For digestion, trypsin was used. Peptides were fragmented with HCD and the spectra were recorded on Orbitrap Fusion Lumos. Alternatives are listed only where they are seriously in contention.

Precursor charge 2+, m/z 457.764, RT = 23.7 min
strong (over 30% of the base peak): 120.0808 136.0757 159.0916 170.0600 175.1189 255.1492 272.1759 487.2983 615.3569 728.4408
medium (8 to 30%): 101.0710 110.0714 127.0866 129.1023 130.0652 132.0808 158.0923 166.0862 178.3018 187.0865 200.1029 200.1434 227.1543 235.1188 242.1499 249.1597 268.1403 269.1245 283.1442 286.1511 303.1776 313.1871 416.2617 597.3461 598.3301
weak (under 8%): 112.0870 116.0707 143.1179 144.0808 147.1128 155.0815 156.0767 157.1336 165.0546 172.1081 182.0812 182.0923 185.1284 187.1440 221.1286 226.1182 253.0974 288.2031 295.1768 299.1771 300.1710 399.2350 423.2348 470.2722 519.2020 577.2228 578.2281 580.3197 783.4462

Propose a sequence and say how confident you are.
WLQAIQR (near certain)

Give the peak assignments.
* 175.12 = y(1)
* 303.18 = y(2)
* 416.26 = y(3)
* 487.30 = y(4)
* 615.36 = y(5)
* 728.44 = y(6)
* 300.17 = b(2)
* 158.09 = y(1)-NH3
* 286.15 = y(2)-NH3
* 399.24 = y(3)-NH3
* 470.27 = y(4)-NH3
* 598.33 = y(5)-NH3
* 272.18 = a(2)
* 157.13 = int(AI-CO)
* 172.11 = int(QA-CO)
* 185.13 = int(AI)
* 200.10 = int(QA)
* 242.15 = int(LQ)
* 313.19 = int(LQA)
* 101.07 = imm. Q
* 112.09 = imm. R-NH3
* 159.09 = imm. W

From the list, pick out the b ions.
b2.

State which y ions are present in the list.
y1, y2, y3, y4, y5 and y6.